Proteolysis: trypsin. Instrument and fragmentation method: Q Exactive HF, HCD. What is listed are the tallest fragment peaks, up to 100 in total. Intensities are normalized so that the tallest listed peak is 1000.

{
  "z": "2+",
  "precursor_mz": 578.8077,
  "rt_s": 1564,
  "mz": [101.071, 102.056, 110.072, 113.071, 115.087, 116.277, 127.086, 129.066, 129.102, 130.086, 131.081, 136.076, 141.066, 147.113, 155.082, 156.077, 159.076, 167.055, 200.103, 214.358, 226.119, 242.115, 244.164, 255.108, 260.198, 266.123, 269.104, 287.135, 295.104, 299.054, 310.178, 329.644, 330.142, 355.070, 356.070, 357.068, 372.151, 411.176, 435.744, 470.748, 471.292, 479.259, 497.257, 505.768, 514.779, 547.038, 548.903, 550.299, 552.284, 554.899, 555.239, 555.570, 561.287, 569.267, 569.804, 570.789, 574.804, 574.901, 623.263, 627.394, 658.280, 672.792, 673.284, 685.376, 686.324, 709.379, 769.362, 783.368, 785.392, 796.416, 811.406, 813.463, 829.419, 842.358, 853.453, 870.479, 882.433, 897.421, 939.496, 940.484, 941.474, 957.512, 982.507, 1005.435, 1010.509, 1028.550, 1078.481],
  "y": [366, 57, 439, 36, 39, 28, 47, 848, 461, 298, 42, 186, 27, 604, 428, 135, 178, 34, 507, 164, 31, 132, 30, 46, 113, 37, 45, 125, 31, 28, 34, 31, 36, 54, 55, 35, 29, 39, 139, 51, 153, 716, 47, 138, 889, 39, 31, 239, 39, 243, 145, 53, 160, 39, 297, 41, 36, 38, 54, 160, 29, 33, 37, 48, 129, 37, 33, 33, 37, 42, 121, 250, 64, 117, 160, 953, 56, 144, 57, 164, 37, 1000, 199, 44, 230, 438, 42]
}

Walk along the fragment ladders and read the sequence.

The 2+ precursor at m/z 578.8077 corresponds to a neutral mass of 1155.601 Da.

y series, read from the C-terminus, starting from water plus a proton (19.018):
y1 147.113: +128.095 = K
y2 260.198: +113.085 = L/I
y4 471.292: +211.094 = a gap that fits N + P (order open)
y5 627.394: +156.102 = R
y ion 813.463: +186.069 = a gap that fits W, or A + D, or E + G (order open)
y ion 870.479: +57.016 = G
y ion 957.512: +87.033 = S
y ion 1028.550: +71.038 = A
Spacing between the final y ion and MH+: 128.06 = a gap that fits Q, or A + G (order open)

b series read N-terminus first; origin at a proton (1.007):
b ion 129.066: +128.059 = a gap that fits Q, or A + G (order open)
b ion 200.103: +71.037 = A
b ion 287.135: +87.032 = S
b ion 686.324: +399.189 = a gap of unknown composition
b ion 783.368: +97.044 = P
b ion 897.421: +114.053 = N
b ion 1010.509: +113.088 = L/I
Remaining mass between the last b ion and MH+ - H2O: 128.09 = K

Together the steps give <128.059>ASG<186.069>RPNLK, with each open stretch written as its mass. L = Leu or Ile.

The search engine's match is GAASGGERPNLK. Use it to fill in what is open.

- GA: calculated 128.059, observed 128.059
- GE: calculated 186.064, observed 186.069
The peptide's calculated mass is 1155.600 Da.

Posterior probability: 99%
Peaks accounted for: 101.071 (a2), 102.056 (E immonium), 129.066 (b2), 129.102 (y1-H2O), 130.086 (y1-NH3), 131.081 (internal-AS-CO), 141.066 (internal-AS-H2O), 147.113 (y1), 159.076 (internal-AS), 200.103 (b3), 260.198 (y2), 287.135 (b4), 435.744 (y8^2+), 470.748 (y9-NH3^2+), 471.292 (y4), 479.259 (y9^2+), 505.768 (y10-H2O^2+), 514.779 (y10^2+), 550.299 (y11^2+), 569.804 (precursor-H2O^2+), 627.394 (y5), 686.324 (b8), 783.368 (b9), 813.463 (y7), 853.453 (y8-NH3), 870.479 (y8), 897.421 (b10), 939.496 (y9-H2O), 940.484 (y9-NH3), 957.512 (y9), 982.507 (a11), 1010.509 (b11), 1028.550 (y10)